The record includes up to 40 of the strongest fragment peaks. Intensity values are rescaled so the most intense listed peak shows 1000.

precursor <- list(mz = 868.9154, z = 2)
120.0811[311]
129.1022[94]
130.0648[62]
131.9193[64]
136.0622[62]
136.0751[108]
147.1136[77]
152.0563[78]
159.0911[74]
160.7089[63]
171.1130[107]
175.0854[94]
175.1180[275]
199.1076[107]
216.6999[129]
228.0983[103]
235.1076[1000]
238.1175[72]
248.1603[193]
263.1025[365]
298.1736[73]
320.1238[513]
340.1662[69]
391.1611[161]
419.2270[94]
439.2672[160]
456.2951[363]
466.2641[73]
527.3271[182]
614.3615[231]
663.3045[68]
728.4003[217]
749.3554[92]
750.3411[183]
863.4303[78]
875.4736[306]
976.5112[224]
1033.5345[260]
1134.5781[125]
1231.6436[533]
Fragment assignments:
  175.12 y1
  456.30 y4
  527.33 y5
  614.36 y6
  728.40 y7
  875.47 y8
  976.51 y9
  1033.53 y10
  1134.58 y11
  1231.64 y12
  263.10 b2
  320.12 b3
  391.16 b4
  439.27 y4-NH3
  235.11 a2
  171.11 internal PT-CO
  199.11 internal PT
  120.08 imm. F
Ranking:
1. DFGADPTGTFNSAPAIR (prob. 99%)
Mods: none
Error: -0.2 ppm
Backbone bonds with an ion: 13 of 16
Neutral mass: 1735.816 Da
Order taken from the database: D1-F2, P14-I16

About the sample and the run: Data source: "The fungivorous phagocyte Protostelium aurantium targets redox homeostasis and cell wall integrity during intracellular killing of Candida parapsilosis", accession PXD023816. Species in the dataset: Lodderomyces parapsilosis and Planoprotostelium fungivorum. Sample details: material: amoeba trophozoite cytoplasmic granules; medium: 2 mM phosphate buffer with Candida parapsilosis as food; extract: 2% acetic acid extract of membrane pellet, 10 kDa concentrated. Enzymatic digestion was performed using trypsin. For these measurements the instrument was Q Exactive HF.